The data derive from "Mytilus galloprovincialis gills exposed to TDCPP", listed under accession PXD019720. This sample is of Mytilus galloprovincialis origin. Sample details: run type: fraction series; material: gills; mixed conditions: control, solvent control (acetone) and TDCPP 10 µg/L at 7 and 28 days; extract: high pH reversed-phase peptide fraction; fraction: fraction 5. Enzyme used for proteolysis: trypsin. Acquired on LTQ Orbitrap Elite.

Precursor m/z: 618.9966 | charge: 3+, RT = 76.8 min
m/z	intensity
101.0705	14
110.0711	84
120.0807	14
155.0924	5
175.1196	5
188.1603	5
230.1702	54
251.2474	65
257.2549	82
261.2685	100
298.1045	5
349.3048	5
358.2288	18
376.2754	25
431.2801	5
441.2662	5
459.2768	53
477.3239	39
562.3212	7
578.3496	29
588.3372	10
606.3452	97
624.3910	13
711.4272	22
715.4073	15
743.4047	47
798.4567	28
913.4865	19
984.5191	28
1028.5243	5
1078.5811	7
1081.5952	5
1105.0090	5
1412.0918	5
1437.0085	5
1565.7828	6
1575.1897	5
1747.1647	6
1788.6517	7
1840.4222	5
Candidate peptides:
1) (+229.16)-QTFHQADSSFTK(+229.16): 99%
Precursor error: +0.1 ppm
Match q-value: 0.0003
Taxon: Mytilus galloprovincialis
Neutral mass: 1853.968 Da
Order not fixed by the main ion series: none
Ions assigned:
101.0705	14	Q immonium
110.0711	84	H immonium
120.0807	14	F immonium
155.0924	5	unknown
175.1196	5	unknown
188.1603	5	unknown
230.1702	54	whole tag
251.2474	65	unknown
257.2549	82	unknown
261.2685	100	unknown
298.1045	5	unknown
349.3048	5	unknown
358.2288	18	b1
376.2754	25	y1
431.2801	5	a2
441.2662	5	b2-H2O
459.2768	53	b2
477.3239	39	y2
562.3212	7	unknown
578.3496	29	a3
588.3372	10	b3-H2O
606.3452	97	b3
624.3910	13	y3
711.4272	22	y4
715.4073	15	a4
743.4047	47	b4
798.4567	28	y5
913.4865	19	y6
984.5191	28	y7
1028.5243	5	unknown
1078.5811	7	unknown
1081.5952	5	unknown
1105.0090	5	unknown
1412.0918	5	unknown
1437.0085	5	unknown
1565.7828	6	unknown
1575.1897	5	unknown
1747.1647	6	unknown
1788.6517	7	unknown
1840.4222	5	unknown